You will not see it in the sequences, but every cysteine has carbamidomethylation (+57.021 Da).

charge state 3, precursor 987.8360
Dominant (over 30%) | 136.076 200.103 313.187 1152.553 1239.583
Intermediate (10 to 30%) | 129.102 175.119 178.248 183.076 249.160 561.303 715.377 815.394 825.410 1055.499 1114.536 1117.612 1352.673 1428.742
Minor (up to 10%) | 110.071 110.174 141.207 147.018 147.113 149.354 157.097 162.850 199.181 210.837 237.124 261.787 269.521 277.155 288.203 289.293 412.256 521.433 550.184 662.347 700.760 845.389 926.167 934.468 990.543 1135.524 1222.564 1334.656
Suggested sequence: AQLVGIGHVNQLDTYLSPSE(+14.02)YTGSELR - very likely, 85% / other - long shot, 15%
Modified residues: methylation on E20 | Molecular formula: C130H205N35O44 | Theoretical neutral mass: 2960.4880 Da | Precursor mass error: -0.6 ppm | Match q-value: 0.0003 | Precursor neutral mass: 2960.486 Da | Order not fixed by the main ion series: A1-Q2, G5-Q11, L12-Y15, S19-E20, G23-E25
Peaks accounted for:
* 175.119 = y1
* 288.203 = y2
* 561.303 = y5
* 662.347 = y6
* 825.410 = y7
* 1055.499 = y9
* 1152.553 = y10
* 1239.583 = y11
* 1352.673 = y12
* 200.103 = b2
* 313.187 = b3
* 412.256 = b4
* 1117.612 = b11
* 1135.524 = y10-NH3
* 1222.564 = y11-NH3
* 1334.656 = y12-H2O
* 183.076 = b2-NH3
* 715.377 = b14-NH3++
* 129.102 = internal VG-CO
* 157.097 = internal VG
* 249.160 = internal YL-CO
* 277.155 = internal YL
* 110.071 = imm H
* 136.076 = imm Y

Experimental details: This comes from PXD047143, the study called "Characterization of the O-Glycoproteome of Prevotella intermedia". The sample derives from Prevotella intermedia ATCC 25611 = DSM 20706. The sample: strain: ATCC 25611. Protease used: trypsin. Data were collected on Orbitrap Fusion Lumos.